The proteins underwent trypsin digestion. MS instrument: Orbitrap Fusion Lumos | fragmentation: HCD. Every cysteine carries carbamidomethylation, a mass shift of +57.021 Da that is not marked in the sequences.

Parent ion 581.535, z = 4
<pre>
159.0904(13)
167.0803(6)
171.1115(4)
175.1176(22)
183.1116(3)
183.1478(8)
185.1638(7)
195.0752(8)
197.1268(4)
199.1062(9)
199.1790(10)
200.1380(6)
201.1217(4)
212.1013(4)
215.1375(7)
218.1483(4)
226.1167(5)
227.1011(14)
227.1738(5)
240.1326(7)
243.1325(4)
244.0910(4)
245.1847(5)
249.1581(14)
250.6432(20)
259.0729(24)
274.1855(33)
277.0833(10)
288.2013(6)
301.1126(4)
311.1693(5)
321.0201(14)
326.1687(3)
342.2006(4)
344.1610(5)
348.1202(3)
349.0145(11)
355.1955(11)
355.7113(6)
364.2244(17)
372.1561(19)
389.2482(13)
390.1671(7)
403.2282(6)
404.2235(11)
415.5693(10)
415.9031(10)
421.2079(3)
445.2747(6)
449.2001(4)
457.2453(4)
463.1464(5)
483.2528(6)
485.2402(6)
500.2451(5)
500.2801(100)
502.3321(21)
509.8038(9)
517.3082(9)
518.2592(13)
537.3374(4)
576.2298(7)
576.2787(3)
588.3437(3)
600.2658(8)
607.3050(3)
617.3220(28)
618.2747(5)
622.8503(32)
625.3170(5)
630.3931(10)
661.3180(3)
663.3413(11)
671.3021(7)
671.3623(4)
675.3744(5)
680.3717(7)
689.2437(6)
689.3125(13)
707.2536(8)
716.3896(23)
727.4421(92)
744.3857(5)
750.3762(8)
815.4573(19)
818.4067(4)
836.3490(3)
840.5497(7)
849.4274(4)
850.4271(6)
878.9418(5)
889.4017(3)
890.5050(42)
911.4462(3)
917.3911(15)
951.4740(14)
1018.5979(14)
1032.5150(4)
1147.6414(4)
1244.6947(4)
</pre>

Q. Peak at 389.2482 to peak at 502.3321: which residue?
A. The gap equals 113.0839 and corresponds to leucine or isoleucine (L/I), which has a residue mass of 113.0841.

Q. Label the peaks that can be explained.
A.
175.12 → y1+ +R
288.20 → y2+ +I
389.25 → y3+ +T
502.33 → y4+ +L
630.39 → y5+ +Q
727.44 → y6+ +P
364.22 → y6++
890.51 → y7+ +Y
1018.60 → y8+ +K
509.80 → y8++
1147.64 → y9+ +E
1244.69 → y10+ +P
622.85 → y10++
415.57 → y10+++
744.39 → y12++ +EN
277.08 → b2+ +EM(+15.99)
390.17 → b3+ +L
618.27 → b5+ +LD
689.31 → b6+ +A
836.35 → b7+ +M(+15.99)
355.71 → y6-NH3++
671.36 → y11-NH3++
259.07 → b2-H2O+
326.17 → b3-CH4SO+
372.16 → b3-H2O+
485.24 → b4-H2O+
600.27 → b5-H2O+
625.32 → b6-CH4SO+
671.30 → b6-H2O+
661.32 → a6+
342.20 → internal LLD
348.12 → internal AM(+15.99)E
355.20 → internal PEK
421.21 → internal EKY
463.15 → internal DAM(+15.99)E
518.26 → internal PEKY
415.90 → y10+++ M+1

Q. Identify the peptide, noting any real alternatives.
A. EM(+15.99)LLDAM(+15.99)ENPEKYPQLTIR
Match probability: 0.99

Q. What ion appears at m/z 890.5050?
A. The signal at m/z 890.5050 corresponds to y7+, namely the last 7 residues (YPQLTIR), charge 1+.